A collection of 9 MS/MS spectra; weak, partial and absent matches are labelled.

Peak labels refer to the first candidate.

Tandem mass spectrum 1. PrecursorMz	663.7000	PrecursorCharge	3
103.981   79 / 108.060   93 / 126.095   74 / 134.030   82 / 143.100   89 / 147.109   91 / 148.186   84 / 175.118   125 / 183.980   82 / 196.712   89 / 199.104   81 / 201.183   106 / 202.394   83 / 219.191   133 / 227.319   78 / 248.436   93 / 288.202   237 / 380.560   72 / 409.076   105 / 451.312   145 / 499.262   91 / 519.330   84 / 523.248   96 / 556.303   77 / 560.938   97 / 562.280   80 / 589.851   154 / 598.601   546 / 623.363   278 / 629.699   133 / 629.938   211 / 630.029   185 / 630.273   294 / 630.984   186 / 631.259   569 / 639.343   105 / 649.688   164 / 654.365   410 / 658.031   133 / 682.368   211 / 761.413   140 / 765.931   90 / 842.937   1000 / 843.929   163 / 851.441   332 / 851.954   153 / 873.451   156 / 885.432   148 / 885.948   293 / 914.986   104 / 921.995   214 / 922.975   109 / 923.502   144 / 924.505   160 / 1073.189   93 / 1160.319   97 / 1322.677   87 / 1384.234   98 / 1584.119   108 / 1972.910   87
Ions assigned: y1 at 175.118 | y2 at 288.202 | y7(2+) at 589.851 | y8(2+) at 654.365 | parent-17(3+) at 658.031 | b3 at 682.368 | y10(2+) at 761.413 | b9-17(2+) at 842.937 | b9(2+) at 851.441
Sequence: (itraq8)-YVDEQSK(itraq8)NELR
ID confidence: 50%
Alternatives: none of these (50%)

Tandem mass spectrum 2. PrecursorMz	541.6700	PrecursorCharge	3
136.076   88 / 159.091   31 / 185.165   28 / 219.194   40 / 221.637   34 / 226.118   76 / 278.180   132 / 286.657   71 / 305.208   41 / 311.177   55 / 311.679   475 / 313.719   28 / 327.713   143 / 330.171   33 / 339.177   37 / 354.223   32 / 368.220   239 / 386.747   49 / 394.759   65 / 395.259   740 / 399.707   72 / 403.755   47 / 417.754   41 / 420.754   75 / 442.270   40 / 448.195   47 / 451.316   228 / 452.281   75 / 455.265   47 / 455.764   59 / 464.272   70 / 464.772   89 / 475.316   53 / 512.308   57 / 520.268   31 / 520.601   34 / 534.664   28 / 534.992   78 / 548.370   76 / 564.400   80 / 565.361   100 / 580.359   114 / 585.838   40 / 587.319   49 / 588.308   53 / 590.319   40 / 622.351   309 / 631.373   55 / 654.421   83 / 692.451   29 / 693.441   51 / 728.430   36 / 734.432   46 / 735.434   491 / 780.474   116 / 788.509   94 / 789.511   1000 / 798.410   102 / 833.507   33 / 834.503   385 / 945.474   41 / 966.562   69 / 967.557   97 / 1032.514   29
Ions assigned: int. PQ at 226.118 | y4-17(2+) at 386.747 | y4(2+) at 395.259 | y1 at 451.316 | b2 at 475.316 | y2 at 564.400 | b3 at 622.351 | y3 at 692.451 | b4 at 735.434 | y4 at 789.511 | b5 at 834.503
Sequence: (itraq8)-AVM(ox)LVPQLK(itraq8)
ID confidence: 90%
Alternatives: -
Modifications: an iTRAQ 8-plex tag on the N-terminus, oxidation on M3 and an iTRAQ 8-plex tag on K9; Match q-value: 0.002; Protein's organism: Phaeodactylum tricornutum

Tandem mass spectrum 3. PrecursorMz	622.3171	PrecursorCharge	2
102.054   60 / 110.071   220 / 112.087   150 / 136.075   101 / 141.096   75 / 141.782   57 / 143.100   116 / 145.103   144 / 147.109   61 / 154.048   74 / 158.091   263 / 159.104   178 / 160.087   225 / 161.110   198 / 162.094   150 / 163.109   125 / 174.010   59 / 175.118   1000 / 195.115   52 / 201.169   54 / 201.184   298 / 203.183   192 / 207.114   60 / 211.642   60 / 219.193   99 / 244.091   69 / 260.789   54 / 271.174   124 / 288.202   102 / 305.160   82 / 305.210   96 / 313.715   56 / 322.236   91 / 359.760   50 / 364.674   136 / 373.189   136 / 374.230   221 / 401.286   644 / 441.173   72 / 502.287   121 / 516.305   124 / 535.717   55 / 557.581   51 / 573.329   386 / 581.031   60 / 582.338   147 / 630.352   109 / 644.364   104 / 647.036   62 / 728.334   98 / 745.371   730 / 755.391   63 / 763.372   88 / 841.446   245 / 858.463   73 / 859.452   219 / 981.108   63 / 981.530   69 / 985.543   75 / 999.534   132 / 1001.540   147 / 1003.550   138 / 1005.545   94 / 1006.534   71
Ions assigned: imm(R-17) at 112.087 | y1-17 at 158.091 | y1 at 175.118 | int. QD at 244.091 | y2-17 at 271.174 | y2 at 288.202 | cleaved tag at 305.210 | y3 at 401.286 | b2-98 at 502.287 | y4 at 516.305 | parent-98(2+) at 573.329 | b3-98 at 630.352 | y5 at 644.364 | b3 at 728.334 | b4-98 at 745.371 | y6-17 at 755.391 | b5-98 at 858.463
Sequence: (itraq8)-S(ph)QQDLLR
ID confidence: 85%
Alternatives: none of these (15%)
Modifications: an iTRAQ 8-plex tag on the N-terminus and phosphorylation on S1; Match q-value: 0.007; Protein's organism: Phaeodactylum tricornutum

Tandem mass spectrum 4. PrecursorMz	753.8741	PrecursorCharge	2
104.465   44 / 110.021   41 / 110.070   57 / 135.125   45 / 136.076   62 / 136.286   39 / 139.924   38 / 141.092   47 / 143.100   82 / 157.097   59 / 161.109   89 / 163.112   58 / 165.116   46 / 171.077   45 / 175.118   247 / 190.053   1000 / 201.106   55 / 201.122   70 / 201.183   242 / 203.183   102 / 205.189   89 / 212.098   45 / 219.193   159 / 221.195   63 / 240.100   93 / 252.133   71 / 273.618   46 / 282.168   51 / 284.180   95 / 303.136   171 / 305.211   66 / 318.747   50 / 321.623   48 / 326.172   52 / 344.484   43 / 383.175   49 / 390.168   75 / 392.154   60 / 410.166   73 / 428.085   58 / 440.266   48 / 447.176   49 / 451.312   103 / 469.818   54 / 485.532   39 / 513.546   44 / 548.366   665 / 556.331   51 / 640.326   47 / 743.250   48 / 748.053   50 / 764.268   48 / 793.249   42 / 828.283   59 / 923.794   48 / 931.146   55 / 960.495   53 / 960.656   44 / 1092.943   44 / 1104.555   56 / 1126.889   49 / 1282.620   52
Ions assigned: b1 at 190.053 | b2 at 303.136 | cleaved tag at 305.211 | b3-64 at 326.172 | b3 at 390.168 | y1 at 451.312 | y2 at 548.366 | b7-18 at 828.283
Sequence: (ac)-M(ox)LSSTS(ph)TIPK(itraq8)
ID confidence: 20%
Alternatives: (ac)-M(ox)LSS(ph)TSTIPK(itraq8) (10%); (ac)-M(ox)LSST(ph)STIPK(itraq8) (5%); (ac)-M(ox)LSSTST(ph)IPK(itraq8) (5%); none of these (60%)
Positional isomers that this scan does not fully resolve.

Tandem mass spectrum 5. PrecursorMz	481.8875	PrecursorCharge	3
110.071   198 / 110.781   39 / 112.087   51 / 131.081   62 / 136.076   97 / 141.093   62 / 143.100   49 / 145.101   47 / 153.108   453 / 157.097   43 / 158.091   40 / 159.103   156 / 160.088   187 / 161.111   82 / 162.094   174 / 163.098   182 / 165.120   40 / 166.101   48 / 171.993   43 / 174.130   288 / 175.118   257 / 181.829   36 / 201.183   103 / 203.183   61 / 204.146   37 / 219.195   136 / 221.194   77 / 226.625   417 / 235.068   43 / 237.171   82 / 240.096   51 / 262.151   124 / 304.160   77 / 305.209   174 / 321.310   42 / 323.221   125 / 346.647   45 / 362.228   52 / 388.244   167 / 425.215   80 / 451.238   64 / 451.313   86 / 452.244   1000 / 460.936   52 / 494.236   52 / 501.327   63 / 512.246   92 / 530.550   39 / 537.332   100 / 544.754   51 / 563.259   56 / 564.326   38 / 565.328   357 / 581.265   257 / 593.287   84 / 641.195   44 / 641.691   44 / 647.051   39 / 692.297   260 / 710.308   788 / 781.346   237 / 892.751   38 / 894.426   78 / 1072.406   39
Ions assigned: imm(R-17) at 112.087 | imm(Y) at 136.076 | y1-17 at 158.091 | y1 at 175.118 | y2 at 262.151 | cleaved tag at 305.209 | y3 at 425.215 | b1 at 452.244 | y4-18 at 494.236 | y4 at 512.246 | a2 at 537.332 | b2 at 565.328 | y5-98 at 581.265 | y6-98 at 710.308 | y7-98 at 781.346 | y8-98 at 894.426
Sequence: (itraq8)-M(ox)LAES(ph)SYSR
ID confidence: 80%
Alternatives: (itraq8)-M(ox)LAESS(ph)YSR (15%)
Positional isomers that this scan does not fully resolve.
Protein's organism: Phaeodactylum tricornutum

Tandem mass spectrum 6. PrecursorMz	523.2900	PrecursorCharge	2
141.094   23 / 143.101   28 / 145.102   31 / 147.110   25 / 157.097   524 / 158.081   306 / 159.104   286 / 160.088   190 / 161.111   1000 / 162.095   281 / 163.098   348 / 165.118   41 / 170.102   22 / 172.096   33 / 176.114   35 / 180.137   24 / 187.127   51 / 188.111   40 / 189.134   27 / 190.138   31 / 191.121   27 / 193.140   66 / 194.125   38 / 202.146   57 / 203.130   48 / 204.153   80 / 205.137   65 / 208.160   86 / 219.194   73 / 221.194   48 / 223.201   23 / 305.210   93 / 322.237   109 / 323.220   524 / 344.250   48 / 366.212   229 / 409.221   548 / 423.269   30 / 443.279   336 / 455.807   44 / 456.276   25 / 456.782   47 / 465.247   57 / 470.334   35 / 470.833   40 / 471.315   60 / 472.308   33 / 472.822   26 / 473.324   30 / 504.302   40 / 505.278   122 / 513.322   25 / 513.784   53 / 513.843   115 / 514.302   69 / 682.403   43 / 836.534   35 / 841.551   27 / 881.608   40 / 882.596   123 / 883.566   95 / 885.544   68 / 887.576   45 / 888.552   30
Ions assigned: nothing assigned
Sequence: no confident match

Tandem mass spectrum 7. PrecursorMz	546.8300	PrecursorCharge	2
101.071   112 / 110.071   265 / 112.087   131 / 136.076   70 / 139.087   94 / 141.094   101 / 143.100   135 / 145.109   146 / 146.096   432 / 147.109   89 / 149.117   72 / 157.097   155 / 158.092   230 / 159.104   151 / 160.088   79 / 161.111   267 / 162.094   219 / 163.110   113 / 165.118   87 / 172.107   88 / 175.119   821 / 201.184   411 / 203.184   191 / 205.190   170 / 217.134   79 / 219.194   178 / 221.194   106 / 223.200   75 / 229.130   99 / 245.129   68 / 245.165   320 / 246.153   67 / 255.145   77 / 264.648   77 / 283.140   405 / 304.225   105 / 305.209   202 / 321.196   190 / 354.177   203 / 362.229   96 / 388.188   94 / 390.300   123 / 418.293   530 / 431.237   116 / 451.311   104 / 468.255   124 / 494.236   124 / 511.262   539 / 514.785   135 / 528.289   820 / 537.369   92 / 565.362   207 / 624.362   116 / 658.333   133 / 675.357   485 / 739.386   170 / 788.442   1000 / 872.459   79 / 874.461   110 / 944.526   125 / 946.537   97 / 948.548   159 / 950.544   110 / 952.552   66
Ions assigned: imm(Q) at 101.071 | imm(R-17) at 112.087 | y1-17 at 158.092 | y1 at 175.119 | y2-17 at 229.130 | y2 at 246.153 | y5(2+) at 264.648 | int. PGQ at 283.140 | int. PGQA at 354.177 | a1 at 390.300 | b1 at 418.293 | y4 at 431.237 | y5-17 at 511.262 | y5 at 528.289 | a2 at 537.369 | b2 at 565.362 | y6-17 at 658.333 | y6 at 675.357
Sequence: (itraq8)-LFPGQAR
ID confidence: 75%
Alternatives: none of these (25%)

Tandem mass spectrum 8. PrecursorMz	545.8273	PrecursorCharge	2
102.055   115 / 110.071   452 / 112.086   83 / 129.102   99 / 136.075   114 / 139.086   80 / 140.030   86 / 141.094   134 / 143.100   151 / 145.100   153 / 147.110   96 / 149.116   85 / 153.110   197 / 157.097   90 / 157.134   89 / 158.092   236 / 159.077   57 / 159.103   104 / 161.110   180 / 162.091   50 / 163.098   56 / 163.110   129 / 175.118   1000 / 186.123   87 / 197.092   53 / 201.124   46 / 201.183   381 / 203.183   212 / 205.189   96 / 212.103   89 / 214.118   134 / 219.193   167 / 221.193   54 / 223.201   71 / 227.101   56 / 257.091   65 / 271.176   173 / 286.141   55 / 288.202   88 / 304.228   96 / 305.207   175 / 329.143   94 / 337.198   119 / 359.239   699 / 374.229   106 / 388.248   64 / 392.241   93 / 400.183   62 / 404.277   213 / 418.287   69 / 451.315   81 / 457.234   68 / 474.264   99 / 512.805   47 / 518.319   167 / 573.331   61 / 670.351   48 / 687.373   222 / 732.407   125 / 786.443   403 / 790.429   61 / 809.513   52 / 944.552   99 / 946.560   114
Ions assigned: imm(R-17) at 112.086 | y1-17 at 158.092 | y1 at 175.118 | y2-17 at 271.176 | y2 at 288.202 | int. NVD at 329.143 | y3 at 359.239 | b1 at 404.277 | y4-17 at 457.234 | y4 at 474.264 | b2 at 518.319 | y5 at 573.331 | y6-17 at 670.351 | y6 at 687.373 | b4 at 732.407
Sequence: (itraq8)-VNVDAIR
ID confidence: 90%
Alternatives: -
Modifications: an iTRAQ 8-plex tag on the N-terminus; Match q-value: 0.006; Protein's organism: Phaeodactylum tricornutum

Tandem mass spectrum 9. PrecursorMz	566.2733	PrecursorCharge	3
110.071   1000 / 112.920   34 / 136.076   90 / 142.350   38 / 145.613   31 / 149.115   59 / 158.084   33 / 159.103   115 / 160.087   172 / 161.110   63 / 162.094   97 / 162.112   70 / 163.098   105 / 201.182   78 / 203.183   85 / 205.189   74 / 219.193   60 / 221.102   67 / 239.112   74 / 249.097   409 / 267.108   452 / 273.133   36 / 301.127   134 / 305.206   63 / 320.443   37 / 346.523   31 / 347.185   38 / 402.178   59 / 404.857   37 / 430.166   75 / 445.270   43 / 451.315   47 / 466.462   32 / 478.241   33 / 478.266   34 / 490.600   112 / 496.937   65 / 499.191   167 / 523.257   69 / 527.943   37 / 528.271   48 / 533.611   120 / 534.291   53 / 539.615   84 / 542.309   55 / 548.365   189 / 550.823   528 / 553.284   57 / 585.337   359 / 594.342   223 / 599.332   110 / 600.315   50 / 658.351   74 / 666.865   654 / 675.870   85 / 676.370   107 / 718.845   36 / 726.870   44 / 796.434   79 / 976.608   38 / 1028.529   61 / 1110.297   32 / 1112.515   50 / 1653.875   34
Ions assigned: imm(H) at 110.071 | imm(Y) at 136.076 | a2 at 239.112 | b2-18 at 249.097 | b2 at 267.108 | int. HY-28 at 273.133 | int. HY at 301.127 | a3 at 402.178 | b3 at 430.166 | y5(2+) at 445.270 | y1 at 451.315 | b4-98 at 499.191 | y10(3+) at 523.257 | parent-98(3+) at 533.611 | y7-17(2+) at 542.309 | y2 at 548.365 | y7(2+) at 550.823 | y8-98(2+) at 585.337 | y9-98(2+) at 666.865
Sequence: (ac)-SHYS(ph)PNNARPK(itraq8)
ID confidence: 60%
Alternatives: none of these (40%)

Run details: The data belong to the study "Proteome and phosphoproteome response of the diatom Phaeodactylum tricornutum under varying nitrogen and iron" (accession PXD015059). Source organism: Phaeodactylum tricornutum. Peptides were generated by digestion with trypsin. Mass spectrometer: LTQ Orbitrap Velos.